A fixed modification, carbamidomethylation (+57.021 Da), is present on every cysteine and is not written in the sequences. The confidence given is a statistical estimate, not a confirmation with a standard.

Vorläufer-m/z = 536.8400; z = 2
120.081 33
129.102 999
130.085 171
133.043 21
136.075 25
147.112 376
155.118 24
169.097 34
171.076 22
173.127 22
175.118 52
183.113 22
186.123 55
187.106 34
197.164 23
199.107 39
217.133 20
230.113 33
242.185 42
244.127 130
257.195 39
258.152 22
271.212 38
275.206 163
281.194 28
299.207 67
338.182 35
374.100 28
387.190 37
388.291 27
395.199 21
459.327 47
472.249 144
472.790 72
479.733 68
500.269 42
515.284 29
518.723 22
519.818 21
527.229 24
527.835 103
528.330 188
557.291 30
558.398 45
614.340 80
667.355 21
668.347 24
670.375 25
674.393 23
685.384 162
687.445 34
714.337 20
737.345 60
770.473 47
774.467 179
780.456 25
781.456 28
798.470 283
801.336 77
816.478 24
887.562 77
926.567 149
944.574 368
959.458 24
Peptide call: KGISEVALKK [almost certain]
Modified residues: none | Elemental formula: C48H89N13O14 | Monoisotopic mass: 1071.6652 Da | Bond coverage: 9 of 9 | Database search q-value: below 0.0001 | From protein: DNA replication licensing factor MCM7 (mcm-7, O16297) | Precursor neutral mass: 1071.665 Da | Order not fixed by the main ion series: none
Labelled peaks:
y1-H2O	129.102
y1-NH3	130.085
y1	147.112
b2-NH3	169.097
b2	186.123
internal LK	242.185
y2-H2O	257.195
a3	271.212
y2	275.206
b3-H2O	281.194
b3	299.207
y3	388.291
y4	459.327
y9++	472.790
b5	515.284
parent-H2O++	527.835
parent-NH3++	528.330
y5	558.398
b6	614.340
b7	685.384
y6	687.445
a8	770.473
y7	774.467
b8-H2O	780.456
b8	798.470
y8	887.562
b9	926.567
y9	944.574

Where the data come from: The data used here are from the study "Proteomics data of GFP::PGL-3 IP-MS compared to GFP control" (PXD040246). Sample organism: Caenorhabditis elegans. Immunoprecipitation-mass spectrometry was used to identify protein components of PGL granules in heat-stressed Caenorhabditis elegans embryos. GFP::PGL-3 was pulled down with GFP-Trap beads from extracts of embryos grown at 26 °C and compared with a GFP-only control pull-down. Sample conditions: material: embryos; treatment: heat stress (26 °C); extract: GFP-Trap immunoprecipitation. Enzymatic digestion was performed using trypsin. Spectra were recorded on Orbitrap Exploris 480 using HCD fragmentation.